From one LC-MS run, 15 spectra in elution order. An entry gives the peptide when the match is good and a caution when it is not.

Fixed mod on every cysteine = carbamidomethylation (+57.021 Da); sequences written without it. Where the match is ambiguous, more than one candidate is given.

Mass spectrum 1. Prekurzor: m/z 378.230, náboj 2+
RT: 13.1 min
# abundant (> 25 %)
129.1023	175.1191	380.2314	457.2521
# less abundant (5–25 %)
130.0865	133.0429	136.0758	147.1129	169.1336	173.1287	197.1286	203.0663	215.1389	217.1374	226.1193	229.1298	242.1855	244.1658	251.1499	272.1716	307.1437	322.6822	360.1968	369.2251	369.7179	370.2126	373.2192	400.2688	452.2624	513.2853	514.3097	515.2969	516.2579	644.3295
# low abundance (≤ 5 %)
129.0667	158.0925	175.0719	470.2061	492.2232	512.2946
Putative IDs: {"AGIRNPK": "high"}
Mods: none | Calculated mass: 754.4450 Da | Explained intensity: 33% | Cleavages seen: 4 of 6 | Source protein: ATPase with chaperone activity, ATP-binding subunit (Ferpe_0227, H9UA35) | Measured neutral mass: 754.445 Da
Labelled peaks: 129.0667 b(2), 129.1023 y(1)-H2O, 130.0865 y(1)-NH3, 147.1129 y(1), 244.1658 y(2), 369.2251 parent-H2O^2, 369.7179 parent-NH3^2, 512.2946 b(5), 514.3097 y(4)

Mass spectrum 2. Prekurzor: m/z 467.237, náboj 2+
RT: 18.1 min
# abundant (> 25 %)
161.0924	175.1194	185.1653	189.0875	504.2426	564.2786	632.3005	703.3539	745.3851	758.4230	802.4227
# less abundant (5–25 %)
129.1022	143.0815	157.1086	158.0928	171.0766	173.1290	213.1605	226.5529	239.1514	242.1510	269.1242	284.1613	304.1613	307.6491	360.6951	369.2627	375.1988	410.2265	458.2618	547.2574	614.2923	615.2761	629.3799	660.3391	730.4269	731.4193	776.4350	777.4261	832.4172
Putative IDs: {"TSLQEAER": "very high"}
Mods: none | Calculated mass: 932.4563 Da | Explained intensity: 53% | Cleavages seen: 7 of 7 | Source protein: Cell division protein FtsA (Ferpe_0379, H9UAH6) | Measured neutral mass: 932.459 Da
Labelled peaks: 157.1086 y(1)-H2O, 158.0928 y(1)-NH3, 161.0924 a(2), 171.0766 b(2)-H2O, 175.1194 y(1), 189.0875 b(2), 242.1510 internal LQ, 284.1613 b(3)-H2O, 304.1613 y(2), 307.6491 y(5)-H2O^2, 375.1988 y(3), 504.2426 y(4), 614.2923 y(5)-H2O, 615.2761 y(5)-NH3, 632.3005 y(5), 745.3851 y(6), 832.4172 y(7)

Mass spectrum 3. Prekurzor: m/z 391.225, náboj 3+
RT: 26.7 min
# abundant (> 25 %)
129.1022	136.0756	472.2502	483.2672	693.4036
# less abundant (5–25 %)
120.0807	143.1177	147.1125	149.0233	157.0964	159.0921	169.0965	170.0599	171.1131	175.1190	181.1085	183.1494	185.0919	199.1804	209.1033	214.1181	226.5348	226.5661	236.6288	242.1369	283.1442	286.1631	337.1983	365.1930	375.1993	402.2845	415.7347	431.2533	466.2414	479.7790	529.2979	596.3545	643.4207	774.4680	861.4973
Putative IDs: {"VNPSMQIVKR": "high"}
Mods: none | Calculated mass: 1170.6543 Da | Explained intensity: 14% | Cleavages seen: 6 of 9 | Source protein: Pyroglutamyl-peptidase I (Ferpe_1124, H9UCI2) | Measured neutral mass: 1170.653 Da
Labelled peaks: 175.1190 y(1), 214.1181 b(2), 402.2845 y(3), 431.2533 y(7)^2, 479.7790 y(8)^2, 643.4207 y(5), 774.4680 y(6), 861.4973 y(7)

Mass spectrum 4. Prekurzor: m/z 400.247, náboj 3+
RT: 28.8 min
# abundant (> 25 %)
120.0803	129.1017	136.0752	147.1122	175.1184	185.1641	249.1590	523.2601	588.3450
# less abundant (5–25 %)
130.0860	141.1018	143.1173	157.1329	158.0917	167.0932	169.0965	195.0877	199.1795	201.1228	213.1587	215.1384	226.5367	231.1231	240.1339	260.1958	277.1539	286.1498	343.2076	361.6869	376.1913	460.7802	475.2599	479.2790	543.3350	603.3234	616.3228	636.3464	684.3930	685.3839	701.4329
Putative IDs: {"IKHIGNYLLK": "moderate", "IKHIGNYILK": "very low"}
Measured neutral mass: 1197.719 Da
Labelled peaks for the leading candidate: 129.1017 y(1)-H2O, 130.0860 y(1)-NH3, 136.0752 immonium Y, 147.1122 y(1), 260.1958 y(2), 479.2790 y(8)^2, 543.3350 y(9)^2

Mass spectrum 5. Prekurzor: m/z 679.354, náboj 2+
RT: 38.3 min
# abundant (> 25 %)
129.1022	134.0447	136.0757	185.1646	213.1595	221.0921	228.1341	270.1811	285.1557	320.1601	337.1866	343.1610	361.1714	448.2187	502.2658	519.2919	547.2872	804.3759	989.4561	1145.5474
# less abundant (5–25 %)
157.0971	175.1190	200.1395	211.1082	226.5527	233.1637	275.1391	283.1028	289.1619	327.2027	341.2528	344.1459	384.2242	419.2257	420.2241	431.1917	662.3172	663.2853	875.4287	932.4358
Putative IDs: {"VIGVGGAGCNAINR": "very high"}
Mods: only the fixed ones | Calculated mass: 1356.6932 Da | Explained intensity: 33% | Cleavages seen: 7 of 13 | Source protein: Cell division protein FtsZ (ftsZ, H9UAH5) | Measured neutral mass: 1356.693 Da
Labelled peaks: 175.1190 y(1), 185.1646 a(2), 213.1595 b(2), 270.1811 b(3), 285.1557 internal VGGA, 289.1619 y(2), 327.2027 internal IGVG, 804.3759 y(7), 932.4358 y(9), 989.4561 y(10), 1145.5474 y(12)

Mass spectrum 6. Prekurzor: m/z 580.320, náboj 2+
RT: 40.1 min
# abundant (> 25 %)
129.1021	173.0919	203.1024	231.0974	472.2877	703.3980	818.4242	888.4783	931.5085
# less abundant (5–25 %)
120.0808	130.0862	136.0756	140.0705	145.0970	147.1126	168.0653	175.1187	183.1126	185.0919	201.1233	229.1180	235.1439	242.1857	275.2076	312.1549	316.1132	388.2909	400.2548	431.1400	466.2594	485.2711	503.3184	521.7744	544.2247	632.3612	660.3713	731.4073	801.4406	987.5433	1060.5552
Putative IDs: {"VTEVAPYPVGK": "high"}
Mods: none | Calculated mass: 1158.6285 Da | Explained intensity: 19% | Cleavages seen: 5 of 10 | Source protein: Carbohydrate ABC transporter substrate-binding protein, CUT1 family (Ferpe_1016, H9UC82) | Measured neutral mass: 1158.625 Da
Labelled peaks: 129.1021 y(1)-H2O, 130.0862 y(1)-NH3, 136.0756 immonium Y, 147.1126 y(1), 183.1126 b(2)-H2O, 201.1233 b(2), 312.1549 b(3)-H2O, 400.2548 y(4), 660.3713 y(6), 731.4073 y(7)

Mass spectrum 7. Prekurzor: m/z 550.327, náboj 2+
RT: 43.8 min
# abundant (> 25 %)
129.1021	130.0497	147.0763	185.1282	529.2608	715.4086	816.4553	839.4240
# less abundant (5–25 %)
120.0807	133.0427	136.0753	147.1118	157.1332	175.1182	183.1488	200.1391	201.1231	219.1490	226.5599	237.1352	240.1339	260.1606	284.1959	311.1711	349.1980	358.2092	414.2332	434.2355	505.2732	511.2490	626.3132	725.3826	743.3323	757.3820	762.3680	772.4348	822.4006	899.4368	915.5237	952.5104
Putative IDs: {"ALVTPIAGTTR": "very high"}
Mods: none | Calculated mass: 1098.6397 Da | Explained intensity: 31% | Cleavages seen: 6 of 10 | Source protein: GTPase Der (der, H9UEJ0) | Measured neutral mass: 1098.639 Da
Labelled peaks: 157.1332 a(2), 175.1182 y(1), 185.1282 b(2), 284.1959 b(3), 358.2092 y(7)^2, 434.2355 y(4), 505.2732 y(5), 715.4086 y(7), 816.4553 y(8), 915.5237 y(9)

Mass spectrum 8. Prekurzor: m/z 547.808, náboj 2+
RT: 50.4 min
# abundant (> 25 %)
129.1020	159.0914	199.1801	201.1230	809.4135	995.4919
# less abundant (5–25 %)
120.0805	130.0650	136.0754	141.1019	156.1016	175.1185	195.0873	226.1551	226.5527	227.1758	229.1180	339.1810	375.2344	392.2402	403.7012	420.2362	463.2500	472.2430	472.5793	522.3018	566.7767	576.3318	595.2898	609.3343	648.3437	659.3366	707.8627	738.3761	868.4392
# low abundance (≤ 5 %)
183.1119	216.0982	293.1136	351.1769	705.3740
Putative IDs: {"LIYELTNTK": "high"}
Mods: none | Calculated mass: 1093.6019 Da | Explained intensity: 20% | Cleavages seen: 4 of 8 | Source protein: Tail specific protease domain-containing protein (Ferpe_0576, H9UB15) | Measured neutral mass: 1093.601 Da
Labelled peaks: 129.1020 y(1)-H2O, 136.0754 immonium Y, 199.1801 a(2), 227.1758 b(2), 463.2500 y(4), 576.3318 y(5), 705.3740 y(6), 868.4392 y(7)
Looks chimeric with: DIPKGHWAESFVTR [z=3] - 175.1185 y(1), 229.1180 b(2), 375.2344 y(3), 522.3018 y(4), 609.3343 y(5), 648.3437 b(6), 738.3761 y(6), 809.4135 y(7), 995.4919 y(8)

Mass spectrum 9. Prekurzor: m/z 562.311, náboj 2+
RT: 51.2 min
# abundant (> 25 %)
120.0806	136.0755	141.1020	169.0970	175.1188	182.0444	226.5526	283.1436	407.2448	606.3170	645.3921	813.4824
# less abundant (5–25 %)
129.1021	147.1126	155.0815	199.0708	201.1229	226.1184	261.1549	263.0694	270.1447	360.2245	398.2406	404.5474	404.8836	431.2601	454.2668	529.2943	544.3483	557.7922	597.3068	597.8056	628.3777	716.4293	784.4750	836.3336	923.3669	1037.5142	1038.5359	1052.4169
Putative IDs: {"FYPATIAVNK": "very high"}
Mods: none | Calculated mass: 1122.6073 Da | Explained intensity: 55% | Cleavages seen: 8 of 9 | Measured neutral mass: 1122.607 Da
Labelled peaks: 120.0806 immonium F, 129.1021 y(1)-H2O, 136.0755 immonium Y, 141.1020 internal PA-CO, 147.1126 y(1), 169.0970 internal PA, 261.1549 y(2), 270.1447 internal PAT, 283.1436 a(2), 360.2245 y(3), 398.2406 y(8)-H2O^2, 407.2448 y(8)^2, 431.2601 y(4), 454.2668 internal PATIA, 544.3483 y(5), 645.3921 y(6), 716.4293 y(7), 813.4824 y(8)

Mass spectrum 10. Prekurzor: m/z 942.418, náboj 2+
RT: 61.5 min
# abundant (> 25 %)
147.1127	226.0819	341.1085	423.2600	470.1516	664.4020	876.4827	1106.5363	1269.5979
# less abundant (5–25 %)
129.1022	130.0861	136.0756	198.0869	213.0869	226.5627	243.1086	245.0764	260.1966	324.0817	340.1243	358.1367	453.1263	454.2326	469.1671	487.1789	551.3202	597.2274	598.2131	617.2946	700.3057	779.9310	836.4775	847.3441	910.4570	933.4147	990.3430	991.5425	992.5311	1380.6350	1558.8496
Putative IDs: {"QNDEQYDDPDLQYLK": "very high"}
Mods: none | Calculated mass: 1882.8221 Da | Explained intensity: 81% | Cleavages seen: 11 of 14 | Source protein: Esterase/lipase (Ferpe_1187, H9UCN7) | Measured neutral mass: 1882.821 Da
Labelled peaks: 129.1022 y(1)-H2O, 130.0861 y(1)-NH3, 136.0756 immonium Y, 147.1127 y(1), 213.0869 internal DP, 226.0819 b(2)-NH3, 243.1086 b(2), 245.0764 internal DE, 260.1966 y(2), 340.1243 b(3)-H2O, 341.1085 b(3)-NH3, 358.1367 b(3), 423.2600 y(3), 454.2326 internal PDLQ, 469.1671 b(4)-H2O, 470.1516 b(4)-NH3, 487.1789 b(4), 551.3202 y(4), 597.2274 b(5)-H2O, 598.2131 b(5)-NH3, 617.2946 internal PDLQY, 664.4020 y(5), 876.4827 y(7), 933.4147 parent-H2O^2, 990.3430 b(8)-H2O, 1106.5363 y(9), 1269.5979 y(10), 1380.6350 y(11)-NH3

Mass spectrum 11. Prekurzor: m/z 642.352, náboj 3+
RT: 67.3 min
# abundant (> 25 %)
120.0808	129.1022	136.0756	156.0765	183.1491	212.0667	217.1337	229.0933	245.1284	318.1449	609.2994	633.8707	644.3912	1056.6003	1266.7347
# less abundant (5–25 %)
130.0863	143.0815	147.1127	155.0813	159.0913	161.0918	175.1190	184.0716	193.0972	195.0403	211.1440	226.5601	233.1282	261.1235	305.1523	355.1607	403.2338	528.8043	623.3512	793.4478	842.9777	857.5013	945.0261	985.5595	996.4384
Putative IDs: {"NNGPYIPIAQNVPIMKR": "high"}
Mods: none | Calculated mass: 1924.0353 Da | Explained intensity: 59% | Cleavages seen: 7 of 16 | Source protein: Indolepyruvate oxidoreductase subunit IorA (Ferpe_0303, H9UAA1) | Measured neutral mass: 1924.034 Da
Labelled peaks: 136.0756 immonium Y, 155.0813 internal GP, 175.1190 y(1), 183.1491 internal IP-CO, 211.1440 internal IP, 212.0667 b(2)-NH3, 229.0933 b(2), 233.1282 internal PY-CO, 261.1235 internal PY, 318.1449 internal GPY, 528.8043 y(9)^2, 623.3512 internal PIAQNV, 633.8707 y(11)^2, 644.3912 y(5), 857.5013 y(7), 985.5595 y(8), 1056.6003 y(9), 1266.7347 y(11)

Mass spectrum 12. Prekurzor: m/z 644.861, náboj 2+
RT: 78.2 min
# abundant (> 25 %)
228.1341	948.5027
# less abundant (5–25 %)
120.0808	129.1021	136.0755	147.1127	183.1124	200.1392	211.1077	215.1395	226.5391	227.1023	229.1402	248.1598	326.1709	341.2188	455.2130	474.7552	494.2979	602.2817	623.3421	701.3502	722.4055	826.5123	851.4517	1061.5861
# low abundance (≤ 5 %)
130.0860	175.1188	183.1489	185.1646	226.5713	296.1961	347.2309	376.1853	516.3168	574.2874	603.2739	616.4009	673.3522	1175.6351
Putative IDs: {"INLPEVEFVTK": "very high"}
Mods: none | Calculated mass: 1287.7075 Da | Explained intensity: 82% | Cleavages seen: 10 of 10 | Source protein: tRNA pseudouridine synthase B (truB, H9UCV1) | Measured neutral mass: 1287.707 Da
Labelled peaks: 120.0808 immonium F, 129.1021 y(1)-H2O, 130.0860 y(1)-NH3, 147.1127 y(1), 200.1392 a(2), 211.1077 b(2)-NH3, 227.1023 internal PE, 228.1341 b(2), 229.1402 b(2) iso1, 248.1598 y(2), 326.1709 internal PEV, 341.2188 b(3), 347.2309 y(3), 376.1853 internal VEF, 455.2130 internal PEVE, 474.7552 y(8)^2, 494.2979 y(4), 602.2817 internal PEVEF, 623.3421 y(5), 701.3502 internal PEVEFV, 722.4055 y(6), 851.4517 y(7), 948.5027 y(8), 1061.5861 y(9), 1175.6351 y(10)

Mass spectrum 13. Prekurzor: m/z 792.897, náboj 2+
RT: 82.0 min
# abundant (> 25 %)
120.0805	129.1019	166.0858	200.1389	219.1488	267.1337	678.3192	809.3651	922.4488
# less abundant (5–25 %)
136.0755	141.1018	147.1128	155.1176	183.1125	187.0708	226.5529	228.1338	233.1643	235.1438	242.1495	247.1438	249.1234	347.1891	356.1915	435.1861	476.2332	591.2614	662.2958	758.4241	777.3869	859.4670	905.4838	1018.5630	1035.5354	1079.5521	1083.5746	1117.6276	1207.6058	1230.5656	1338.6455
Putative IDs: {"FVMGAGYTPWQSLK": "high"}
Mods: none | Calculated mass: 1583.7806 Da | Explained intensity: 36% | Cleavages seen: 6 of 13 | Source protein: Glycosylase (Ferpe_1840, H9UEE8) | Measured neutral mass: 1583.779 Da
Labelled peaks: 120.0805 immonium F, 129.1019 y(1)-H2O, 136.0755 immonium Y, 147.1128 y(1), 219.1488 a(2), 247.1438 b(2), 758.4241 y(6), 809.3651 b(8)-H2O, 859.4670 y(7), 1079.5521 y(9), 1207.6058 y(11), 1338.6455 y(12)
Looks chimeric with: IFKGEFFNEFVIKVPENYR [z=3] - 678.3192 y(5), 777.3869 y(6), 905.4838 y(7), 1018.5630 y(8)

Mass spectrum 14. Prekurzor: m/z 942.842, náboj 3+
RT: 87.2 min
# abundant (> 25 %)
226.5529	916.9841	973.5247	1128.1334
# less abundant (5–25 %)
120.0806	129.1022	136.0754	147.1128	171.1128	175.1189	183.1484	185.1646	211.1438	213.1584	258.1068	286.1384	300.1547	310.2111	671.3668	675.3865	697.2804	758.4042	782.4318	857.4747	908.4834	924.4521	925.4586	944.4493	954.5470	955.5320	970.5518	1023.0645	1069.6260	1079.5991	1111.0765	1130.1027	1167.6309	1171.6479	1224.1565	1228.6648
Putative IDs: {"IGEANSPLVIPGDVDLALALERHEAAR": "high"}
Mods: none | Calculated mass: 2825.5036 Da | Explained intensity: 62% | Cleavages seen: 12 of 26 | Source protein: 2-oxoacid:ferredoxin oxidoreductase, gamma subunit (Ferpe_0302, H9UAA0) | Measured neutral mass: 2825.504 Da
Labelled peaks: 171.1128 b(2), 175.1189 y(1), 183.1484 internal PL-CO, 185.1646 internal LV-CO, 211.1438 internal PL, 213.1584 internal LV, 258.1068 internal GEA, 300.1547 b(3), 310.2111 internal PLV, 675.3865 y(12)^2, 782.4318 y(14)^2, 916.9841 y(17)^2, 973.5247 y(18)^2, 1023.0645 y(19)^2, 1079.5991 y(20)^2, 1128.1334 y(21)^2, 1171.6479 y(22)^2, 1228.6648 y(23)^2
Looks chimeric with: DGILDDDAVIVSPDVGGVK [z=2] - 147.1128 y(1), 286.1384 b(3), 758.4042 y(8), 857.4747 y(9), 970.5518 y(10), 1069.6260 y(11)

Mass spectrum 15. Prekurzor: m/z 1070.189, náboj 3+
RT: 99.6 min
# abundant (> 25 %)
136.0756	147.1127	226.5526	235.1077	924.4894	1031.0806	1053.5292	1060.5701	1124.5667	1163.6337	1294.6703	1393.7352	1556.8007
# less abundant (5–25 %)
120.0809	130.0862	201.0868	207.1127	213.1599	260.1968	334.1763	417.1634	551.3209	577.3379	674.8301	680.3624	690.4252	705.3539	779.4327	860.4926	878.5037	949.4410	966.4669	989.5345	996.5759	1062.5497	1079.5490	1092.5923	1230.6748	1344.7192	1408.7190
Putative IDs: {"YAVSNGINFIDTAEAYANGIAESM(ox)LGM(ox)ILK": "high"}
Mods: oxidation on M24 and oxidation on M27 | Calculated mass: 3207.5468 Da | Explained intensity: 71% | Cleavages seen: 14 of 29 | Source protein: Oxidoreductase, aryl-alcohol dehydrogenase like protein (Ferpe_1012, H9UC78) | Measured neutral mass: 3207.545 Da
Labelled peaks: 120.0809 immonium F, 130.0862 y(1)-NH3, 136.0756 immonium Y, 147.1127 y(1), 201.0868 internal AE, 207.1127 a(2), 235.1077 b(2), 260.1968 y(2), 334.1763 b(3), 417.1634 internal DTAE, 577.3379 y(5), 690.4252 y(6), 705.3539 b(7), 860.4926 y(8)-CH4SO, 924.4894 y(8), 949.4410 b(9)-NH3, 966.4669 b(9), 989.5345 y(9)-CH4SO, 1053.5292 y(9), 1060.5701 y(10)-CH4SO, 1079.5490 b(10), 1124.5667 y(10), 1230.6748 y(12)-CH4SO, 1294.6703 y(12), 1344.7192 y(13)-CH4SO, 1408.7190 y(13)

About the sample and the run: The sample under study is from Fervidobacterium pennivorans DSM 9078. The sample: strain: DSM 9078; genome: CP003260. The proteins had been digested by trypsin. Analysis was carried out on Orbitrap Exploris 480.